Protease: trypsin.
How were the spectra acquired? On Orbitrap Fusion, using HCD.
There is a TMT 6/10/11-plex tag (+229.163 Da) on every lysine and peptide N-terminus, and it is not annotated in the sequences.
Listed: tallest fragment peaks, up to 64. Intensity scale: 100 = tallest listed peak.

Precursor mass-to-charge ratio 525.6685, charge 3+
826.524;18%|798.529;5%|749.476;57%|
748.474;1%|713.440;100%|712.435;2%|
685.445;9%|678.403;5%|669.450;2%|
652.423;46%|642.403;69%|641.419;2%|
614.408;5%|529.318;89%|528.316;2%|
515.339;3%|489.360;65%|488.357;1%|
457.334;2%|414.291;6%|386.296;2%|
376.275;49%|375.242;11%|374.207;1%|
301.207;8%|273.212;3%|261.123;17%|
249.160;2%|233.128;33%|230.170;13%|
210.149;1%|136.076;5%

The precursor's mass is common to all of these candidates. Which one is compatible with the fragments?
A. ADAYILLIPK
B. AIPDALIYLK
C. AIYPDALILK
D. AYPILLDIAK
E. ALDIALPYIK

Option E.

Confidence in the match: 99%
Fragment assignments: 136.076 (Y immonium), 230.170 (tag ion), 233.128 (PY-CO internal), 261.123 (PY internal), 273.212 (a1), 301.207 (b1), 374.207 (LPY internal), 375.242 (y4 2+), 376.275 (y1), 386.296 (a2), 414.291 (b2), 489.360 (y2), 529.318 (b3), 614.408 (a4), 642.403 (b4), 652.423 (y3), 685.445 (a5), 713.440 (b5), 749.476 (y4), 798.529 (a6), 826.524 (b6)